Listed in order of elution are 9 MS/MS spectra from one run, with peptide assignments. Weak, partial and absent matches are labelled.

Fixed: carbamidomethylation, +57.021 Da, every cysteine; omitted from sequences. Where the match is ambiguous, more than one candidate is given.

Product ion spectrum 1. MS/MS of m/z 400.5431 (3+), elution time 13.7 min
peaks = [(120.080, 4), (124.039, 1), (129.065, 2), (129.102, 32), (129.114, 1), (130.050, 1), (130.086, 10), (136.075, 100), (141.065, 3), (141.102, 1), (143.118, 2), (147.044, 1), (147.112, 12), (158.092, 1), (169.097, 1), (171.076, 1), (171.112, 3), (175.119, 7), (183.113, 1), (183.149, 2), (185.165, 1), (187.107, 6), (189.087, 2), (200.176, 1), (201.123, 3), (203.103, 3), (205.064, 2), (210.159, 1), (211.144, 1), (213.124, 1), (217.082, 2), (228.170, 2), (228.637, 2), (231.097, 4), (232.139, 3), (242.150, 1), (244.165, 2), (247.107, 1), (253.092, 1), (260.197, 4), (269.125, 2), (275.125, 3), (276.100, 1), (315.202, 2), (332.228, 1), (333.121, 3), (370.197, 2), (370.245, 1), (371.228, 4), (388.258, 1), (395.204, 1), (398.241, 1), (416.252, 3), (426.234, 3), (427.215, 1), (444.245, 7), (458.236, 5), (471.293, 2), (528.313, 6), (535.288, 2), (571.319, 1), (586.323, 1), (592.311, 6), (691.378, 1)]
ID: KVSEYGM(ox)QLK with an M+1 precursor
Match probability: 0.99
Intensity explained: 75% | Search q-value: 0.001 | Order not shown by the fragments: K1-V2
Interpreted peaks:
- 129.102: y1-H2O
- 130.086: y1-NH3
- 136.075: immonium Y
- 147.112: y1
- 169.097: internal VS-H2O
- 187.107: internal VS
- 189.087: internal SE-CO
- 200.176: a2
- 205.064: internal GM(ox)
- 210.159: b2-H2O
- 211.144: b2-NH3
- 217.082: internal SE
- 228.170: b2
- 242.150: internal QL
- 260.197: y2
- 276.100: internal M(ox)Q
- 315.202: b3
- 333.121: internal GM(ox)Q
- 370.245: y3-H2O
- 371.228: y3-NH3
- 388.258: y3
- 416.252: a4
- 426.234: b4-H2O
- 427.215: b4-NH3
- 444.245: b4
- 471.293: y4-CH4SO
- 528.313: y5-CH4SO
- 535.288: y4
- 592.311: y5
- 691.378: y6-CH4SO

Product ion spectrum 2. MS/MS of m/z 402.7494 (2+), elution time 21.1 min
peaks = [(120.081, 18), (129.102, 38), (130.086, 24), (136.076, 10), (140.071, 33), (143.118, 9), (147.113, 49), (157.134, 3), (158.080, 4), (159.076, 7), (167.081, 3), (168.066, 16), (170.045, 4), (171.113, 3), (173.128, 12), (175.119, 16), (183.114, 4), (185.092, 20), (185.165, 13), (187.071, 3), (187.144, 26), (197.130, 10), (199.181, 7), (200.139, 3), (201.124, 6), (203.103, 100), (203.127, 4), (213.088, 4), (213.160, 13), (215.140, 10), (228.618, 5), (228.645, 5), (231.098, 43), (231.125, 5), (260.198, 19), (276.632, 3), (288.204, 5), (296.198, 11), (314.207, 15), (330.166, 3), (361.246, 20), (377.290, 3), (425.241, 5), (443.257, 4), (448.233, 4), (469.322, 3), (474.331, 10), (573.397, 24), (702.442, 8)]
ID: TEVLTIK with an M+1 precursor
Match probability: 0.99
Intensity explained: 67% | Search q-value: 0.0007 | Order not shown by the fragments: none
Interpreted peaks:
- 129.102: y1-H2O
- 130.086: y1-NH3
- 147.113: y1
- 185.165: internal VL-CO
- 187.144: internal LT-CO
- 197.130: internal LT-H2O
- 203.103: a2
- 213.088: b2-H2O
- 213.160: internal VL
- 215.140: internal LT
- 231.098: b2
- 260.198: y2
- 296.198: internal VLT-H2O
- 314.207: internal VLT
- 330.166: b3
- 361.246: y3
- 425.241: b4-H2O
- 443.257: b4
- 474.331: y4
- 573.397: y5
- 702.442: y6

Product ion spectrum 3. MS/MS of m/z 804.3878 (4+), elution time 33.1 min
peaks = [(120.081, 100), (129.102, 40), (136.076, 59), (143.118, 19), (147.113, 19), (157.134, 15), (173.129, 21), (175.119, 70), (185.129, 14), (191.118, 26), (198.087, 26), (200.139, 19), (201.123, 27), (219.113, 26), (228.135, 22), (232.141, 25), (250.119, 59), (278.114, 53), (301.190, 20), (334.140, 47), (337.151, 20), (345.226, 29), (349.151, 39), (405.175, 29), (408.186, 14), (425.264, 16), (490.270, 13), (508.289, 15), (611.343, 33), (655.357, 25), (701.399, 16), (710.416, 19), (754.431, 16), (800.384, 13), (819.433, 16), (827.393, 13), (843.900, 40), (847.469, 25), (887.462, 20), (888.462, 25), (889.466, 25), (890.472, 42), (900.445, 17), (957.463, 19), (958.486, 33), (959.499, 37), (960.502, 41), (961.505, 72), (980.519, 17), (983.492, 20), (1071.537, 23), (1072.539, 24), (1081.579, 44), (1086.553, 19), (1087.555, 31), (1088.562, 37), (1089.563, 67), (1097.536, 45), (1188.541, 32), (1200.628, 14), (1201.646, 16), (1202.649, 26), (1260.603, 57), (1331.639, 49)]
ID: GTGLSN(deam)GGLSIDDINLSETQCPHHVWHIR
Match probability: 0.90
Precursor mass error: -1.3 ppm | Intensity explained: 22% | Protein: Metalloendopeptidase (MEP1B, A0A8V0XBQ7) | Position in protein: 409-437 | Order not shown by the fragments: G1-I11, E18-C21, P22-H23, H27-I28
Interpreted peaks:
- 175.119: y1
- 198.087: b3-H2O
- 228.135: internal GGL
- 425.264: y3
- 611.343: y4
- 710.416: y5
- 800.384: y12²⁺
- 827.393: b10-H2O
- 843.900: y13²⁺
- 847.469: y6
- 900.445: y14²⁺
- 957.463: y15²⁺
- 958.486: b11
- 1081.579: y8
- 1188.541: b13

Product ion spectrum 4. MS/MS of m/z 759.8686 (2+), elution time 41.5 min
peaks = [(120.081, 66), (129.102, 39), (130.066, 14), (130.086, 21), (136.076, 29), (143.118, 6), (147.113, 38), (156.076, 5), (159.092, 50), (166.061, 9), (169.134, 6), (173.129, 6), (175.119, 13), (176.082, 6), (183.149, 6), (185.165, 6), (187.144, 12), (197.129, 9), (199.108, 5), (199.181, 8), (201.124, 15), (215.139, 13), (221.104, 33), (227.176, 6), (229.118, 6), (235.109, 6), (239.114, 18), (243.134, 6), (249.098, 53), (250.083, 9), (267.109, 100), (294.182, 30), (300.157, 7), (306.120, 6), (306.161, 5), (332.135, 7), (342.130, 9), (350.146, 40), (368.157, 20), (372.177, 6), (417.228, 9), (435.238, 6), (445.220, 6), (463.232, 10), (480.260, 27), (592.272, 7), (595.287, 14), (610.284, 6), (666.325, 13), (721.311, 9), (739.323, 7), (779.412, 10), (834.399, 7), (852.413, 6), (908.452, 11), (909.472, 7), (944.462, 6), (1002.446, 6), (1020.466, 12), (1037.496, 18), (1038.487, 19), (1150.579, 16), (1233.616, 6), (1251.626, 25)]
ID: EHTLEELADWFK with an M+1 precursor
Match probability: 0.99
Intensity explained: 72% | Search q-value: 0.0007 | Order not shown by the fragments: E1-H2
Interpreted peaks:
- 120.081: immonium F
- 129.102: y1-H2O
- 130.086: y1-NH3
- 147.113: y1
- 159.092: immonium W
- 187.144: internal TL-CO
- 197.129: internal TL-H2O
- 215.139: internal TL
- 239.114: a2
- 243.134: internal LE
- 249.098: b2-H2O
- 267.109: b2
- 294.182: y2
- 300.157: internal LAD
- 350.146: b3-H2O
- 368.157: b3
- 372.177: internal LEE
- 463.232: b4-H2O
- 480.260: y3
- 592.272: b5-H2O
- 595.287: y4
- 610.284: b5
- 666.325: y5
- 721.311: b6-H2O
- 739.323: b6
- 779.412: y6
- 834.399: b7-H2O
- 852.413: b7
- 908.452: y7
- 1020.466: b9-H2O
- 1037.496: y8
- 1150.579: y9
- 1233.616: y10-H2O
- 1251.626: y10

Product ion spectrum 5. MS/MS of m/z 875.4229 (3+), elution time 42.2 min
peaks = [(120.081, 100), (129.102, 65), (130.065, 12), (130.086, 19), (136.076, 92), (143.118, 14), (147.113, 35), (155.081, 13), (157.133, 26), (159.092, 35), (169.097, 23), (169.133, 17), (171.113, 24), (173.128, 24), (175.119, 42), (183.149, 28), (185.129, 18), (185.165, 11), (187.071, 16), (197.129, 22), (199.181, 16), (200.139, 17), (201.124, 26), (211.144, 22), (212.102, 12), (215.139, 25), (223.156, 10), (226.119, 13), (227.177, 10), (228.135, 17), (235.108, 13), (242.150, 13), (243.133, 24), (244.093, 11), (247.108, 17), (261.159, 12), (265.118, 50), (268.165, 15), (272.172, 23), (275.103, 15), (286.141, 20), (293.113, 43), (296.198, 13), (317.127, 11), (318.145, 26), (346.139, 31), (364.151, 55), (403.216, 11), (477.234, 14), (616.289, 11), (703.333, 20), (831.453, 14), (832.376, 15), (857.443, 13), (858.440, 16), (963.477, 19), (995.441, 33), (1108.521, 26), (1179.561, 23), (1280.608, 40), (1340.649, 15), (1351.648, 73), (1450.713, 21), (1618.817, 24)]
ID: EYALLDGENPAVATAIYEHYMPR with an M+1 precursor
Match probability: 0.99
Intensity explained: 56% | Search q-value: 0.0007 | Order not shown by the fragments: E1-Y2, L5-N9, P10-A11, H19-Y20
Interpreted peaks:
- 136.076: immonium Y
- 143.118: internal AV-CO
- 157.133: internal AL-CO
- 169.097: internal PA
- 171.113: internal AV
- 175.119: y1
- 185.129: internal AL
- 187.071: internal GE
- 199.181: internal LL-CO
- 212.102: internal NP
- 227.177: internal LL
- 235.108: internal YA
- 242.150: internal AVA
- 244.093: internal EN
- 265.118: a2
- 268.165: internal PAV
- 272.172: y2
- 275.103: b2-H2O
- 286.141: internal LDG
- 293.113: b2
- 346.139: b3-H2O
- 364.151: b3
- 403.216: y3
- 477.234: b4
- 703.333: y5
- 832.376: y6
- 995.441: y7
- 1108.521: y8
- 1179.561: y9
- 1280.608: y10
- 1351.648: y11
- 1450.713: y12
- 1618.817: y14

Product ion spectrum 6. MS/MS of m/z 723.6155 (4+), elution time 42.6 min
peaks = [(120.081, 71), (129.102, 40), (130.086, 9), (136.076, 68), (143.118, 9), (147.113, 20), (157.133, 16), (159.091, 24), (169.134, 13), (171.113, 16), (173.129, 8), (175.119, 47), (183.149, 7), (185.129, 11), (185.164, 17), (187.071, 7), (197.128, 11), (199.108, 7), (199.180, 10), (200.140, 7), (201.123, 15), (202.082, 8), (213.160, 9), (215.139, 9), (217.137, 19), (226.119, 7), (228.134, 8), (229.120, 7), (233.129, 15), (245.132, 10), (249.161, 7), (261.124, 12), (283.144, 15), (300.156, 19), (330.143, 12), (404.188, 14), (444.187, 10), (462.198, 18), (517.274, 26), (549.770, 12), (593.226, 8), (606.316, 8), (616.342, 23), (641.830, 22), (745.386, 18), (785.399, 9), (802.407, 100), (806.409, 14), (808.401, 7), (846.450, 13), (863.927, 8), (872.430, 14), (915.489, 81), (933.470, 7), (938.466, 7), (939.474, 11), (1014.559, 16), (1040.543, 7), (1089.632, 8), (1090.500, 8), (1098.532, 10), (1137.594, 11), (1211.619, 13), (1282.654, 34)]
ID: RVNTIFDHDIAPYSNMVLGEVLNDR with an M+3 precursor
Match probability: 0.99
Intensity explained: 73% | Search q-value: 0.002 | Order not shown by the fragments: R1-D7, H8-D9, P12-N15, N23-D24
Interpreted peaks:
- 120.081: b2-NH3²⁺
- 136.076: immonium Y
- 143.118: internal LG-CO
- 157.133: internal IA-CO
- 171.113: internal LG
- 175.119: y1
- 185.129: internal IA
- 185.164: internal VL-CO
- 187.071: internal GE
- 197.128: internal TI-H2O
- 200.140: internal LN-CO
- 201.123: internal DI-CO
- 202.082: internal SN
- 213.160: internal VL
- 215.139: internal TI
- 228.134: internal LN
- 229.120: internal DI
- 233.129: internal PY-CO
- 261.124: internal PY
- 300.156: internal DIA
- 404.188: y3
- 462.198: internal PYSN
- 517.274: y4
- 549.770: b9²⁺
- 606.316: b10²⁺
- 616.342: y5
- 641.830: b11²⁺
- 745.386: y6
- 802.407: y7
- 806.409: b14-H2O²⁺
- 846.450: b7
- 872.430: b15²⁺
- 915.489: y8
- 1014.559: y9
- 1098.532: b9
- 1211.619: b10
- 1282.654: b11

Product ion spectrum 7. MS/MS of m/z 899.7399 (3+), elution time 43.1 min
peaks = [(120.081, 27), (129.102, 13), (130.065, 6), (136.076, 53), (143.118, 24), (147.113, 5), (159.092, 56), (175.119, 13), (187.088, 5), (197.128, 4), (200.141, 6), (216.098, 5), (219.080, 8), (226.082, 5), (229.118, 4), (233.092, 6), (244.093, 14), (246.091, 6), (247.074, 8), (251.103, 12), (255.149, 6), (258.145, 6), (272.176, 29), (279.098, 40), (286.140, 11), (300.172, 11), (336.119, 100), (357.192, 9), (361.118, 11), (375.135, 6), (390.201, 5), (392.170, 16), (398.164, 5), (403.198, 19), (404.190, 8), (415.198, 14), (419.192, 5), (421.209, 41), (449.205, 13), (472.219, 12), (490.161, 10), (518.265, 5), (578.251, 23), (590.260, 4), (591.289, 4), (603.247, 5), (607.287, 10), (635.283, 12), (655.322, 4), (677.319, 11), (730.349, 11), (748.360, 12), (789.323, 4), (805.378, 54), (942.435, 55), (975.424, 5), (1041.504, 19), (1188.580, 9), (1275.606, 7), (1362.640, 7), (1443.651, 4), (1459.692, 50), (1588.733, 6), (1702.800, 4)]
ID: YDGIWIDMNEPSSFVHGAVWGCR with an M+1 precursor
Match probability: 0.98
Intensity explained: 85% | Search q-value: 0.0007 | Protein: Maltase-glucoamylase (MGAM, A0A8V0XE23) | Position in protein: 1374-1396 | Order not shown by the fragments: Y1-D2, D7-N9, G17-A18, G21-C22
Interpreted peaks:
- 120.081: immonium F
- 136.076: immonium Y
- 159.092: immonium W
- 175.119: y1
- 216.098: internal NE-CO
- 219.080: internal DM-CO
- 226.082: internal NE-H2O
- 229.118: internal ID
- 244.093: internal NE
- 246.091: internal MN
- 247.074: internal DM
- 251.103: a2
- 272.176: internal IW-CO
- 279.098: b2
- 286.140: internal DGI
- 300.172: internal IW
- 336.119: b3
- 357.192: internal GIW
- 361.118: internal DMN
- 375.135: internal MNE
- 392.170: y3
- 415.198: internal WID
- 419.192: internal PSSF
- 421.209: a4
- 449.205: b4
- 472.219: internal DGIW
- 490.161: internal DMNE
- 518.265: internal PSSFV
- 578.251: y4
- 607.287: a5
- 635.283: b5
- 655.322: internal PSSFVH
- 677.319: y5
- 730.349: y13²⁺
- 748.360: b6
- 805.378: y7
- 942.435: y8
- 1041.504: y9
- 1188.580: y10
- 1275.606: y11
- 1362.640: y12
- 1459.692: y13
- 1588.733: y14

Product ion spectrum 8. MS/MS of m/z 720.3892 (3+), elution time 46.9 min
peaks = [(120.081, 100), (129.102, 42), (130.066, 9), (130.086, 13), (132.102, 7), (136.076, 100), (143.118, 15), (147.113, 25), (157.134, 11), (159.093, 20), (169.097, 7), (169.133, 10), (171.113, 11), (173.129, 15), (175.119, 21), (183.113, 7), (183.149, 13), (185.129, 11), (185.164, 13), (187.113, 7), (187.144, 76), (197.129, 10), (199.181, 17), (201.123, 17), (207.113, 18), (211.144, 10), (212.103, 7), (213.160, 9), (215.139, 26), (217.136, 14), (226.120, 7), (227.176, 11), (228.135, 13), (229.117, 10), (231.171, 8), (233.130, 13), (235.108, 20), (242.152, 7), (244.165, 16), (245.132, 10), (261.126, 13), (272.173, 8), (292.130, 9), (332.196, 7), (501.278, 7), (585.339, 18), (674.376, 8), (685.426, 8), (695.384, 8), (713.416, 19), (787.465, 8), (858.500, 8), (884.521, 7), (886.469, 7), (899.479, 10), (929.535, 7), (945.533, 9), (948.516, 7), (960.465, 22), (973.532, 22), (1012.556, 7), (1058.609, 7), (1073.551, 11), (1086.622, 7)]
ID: QVLTMLSQN(deam)GALTNLIASGAR
Match probability: 0.20
Runners-up: FLPGYVGGVQEGAVTPAGVVNK - 0.20
Interpreted peaks for the first candidate:
- 175.119: y1
- 228.135: b2
- 1073.551: b10
- 1086.622: y11

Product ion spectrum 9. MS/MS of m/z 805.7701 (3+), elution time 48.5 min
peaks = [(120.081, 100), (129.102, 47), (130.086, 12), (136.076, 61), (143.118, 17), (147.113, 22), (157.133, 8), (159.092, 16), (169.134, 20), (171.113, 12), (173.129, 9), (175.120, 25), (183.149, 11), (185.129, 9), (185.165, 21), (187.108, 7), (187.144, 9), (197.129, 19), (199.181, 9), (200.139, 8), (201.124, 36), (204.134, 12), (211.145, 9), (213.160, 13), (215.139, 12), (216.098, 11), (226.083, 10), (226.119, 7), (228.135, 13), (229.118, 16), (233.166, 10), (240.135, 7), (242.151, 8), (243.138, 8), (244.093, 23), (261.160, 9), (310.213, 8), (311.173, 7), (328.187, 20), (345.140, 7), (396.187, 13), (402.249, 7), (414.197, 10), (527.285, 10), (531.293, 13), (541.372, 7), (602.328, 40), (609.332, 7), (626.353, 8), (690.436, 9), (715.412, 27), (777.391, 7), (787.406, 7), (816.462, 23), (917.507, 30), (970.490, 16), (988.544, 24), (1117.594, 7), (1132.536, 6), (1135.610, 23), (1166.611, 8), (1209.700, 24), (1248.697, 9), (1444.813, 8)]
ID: ENIGIVSQEPVLFATTIAENIR with an M+1 precursor
Match probability: 0.99
Intensity explained: 63% | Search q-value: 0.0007 | Protein: ATP-binding cassette sub-family B member 5 (ABCB5, A0A8V0X873) | Position in protein: 511-532 | Order not shown by the fragments: E1-N2, I3-G4, S7-E9, P10-V11, N20-I21
Interpreted peaks:
- 120.081: immonium F
- 143.118: internal IG-CO
- 157.133: internal IA-CO
- 169.134: internal PV-CO
- 171.113: internal IG
- 175.120: y1
- 185.129: internal IA
- 185.165: internal IV-CO
- 187.108: internal VS
- 187.144: internal TI-CO
- 197.129: internal PV
- 200.139: internal NI-CO
- 213.160: internal IV
- 215.139: internal TI
- 216.098: a2
- 226.083: b2-H2O
- 228.135: internal NI
- 233.166: internal LF-CO
- 244.093: b2
- 261.160: internal LF
- 310.213: internal PVL
- 345.140: internal SQE
- 396.187: b4-H2O
- 402.249: y3
- 414.197: b4
- 527.285: b5
- 531.293: y4
- 602.328: y5
- 609.332: b6-NH3
- 626.353: b6
- 715.412: y6
- 816.462: y7
- 917.507: y8
- 970.490: b9
- 988.544: y9
- 1117.594: y10-H2O
- 1135.610: y10
- 1166.611: b11
- 1248.697: y11
- 1444.813: y13

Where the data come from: The sample was digested using trypsin. How were the spectra acquired? On Q Exactive HF, using HCD.